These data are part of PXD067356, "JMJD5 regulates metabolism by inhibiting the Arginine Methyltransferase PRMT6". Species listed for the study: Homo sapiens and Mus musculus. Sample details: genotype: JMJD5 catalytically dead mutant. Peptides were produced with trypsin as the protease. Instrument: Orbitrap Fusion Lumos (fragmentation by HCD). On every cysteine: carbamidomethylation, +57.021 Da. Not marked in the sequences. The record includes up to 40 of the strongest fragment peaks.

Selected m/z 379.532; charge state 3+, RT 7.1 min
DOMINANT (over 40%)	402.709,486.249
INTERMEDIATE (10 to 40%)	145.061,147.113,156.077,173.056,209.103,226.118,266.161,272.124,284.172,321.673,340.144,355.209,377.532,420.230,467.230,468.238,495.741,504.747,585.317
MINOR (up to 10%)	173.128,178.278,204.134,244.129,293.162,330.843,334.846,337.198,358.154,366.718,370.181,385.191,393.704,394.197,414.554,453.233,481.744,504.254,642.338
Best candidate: QTRRFDEGK
Estimated probability: 0.90
Alternatives: none found
Molecular formula: C47H77N17O16 | Calculated monoisotopic mass: 1135.5734 Da | Matched intensity: 17% | Cleavages seen: 3 of 8 | Observed mass: 1135.574 Da | Residues whose order the peaks leave open: Q1-D6
Fragment assignments:
m/z 147.113: y1 +K
m/z 204.134: y2 +G
m/z 402.709: b6(2+)
m/z 467.230: b7(2+) +E
m/z 495.741: b8(2+) +G
m/z 393.704: b6-H2O(2+)
m/z 394.197: b6-NH3(2+)
Looks chimeric with: DGVMAHK (2+, m/z 379.19): b2 173.056, b3 272.124, y2 284.172, y3 355.209, y4 486.249, y5 585.317, y6 642.338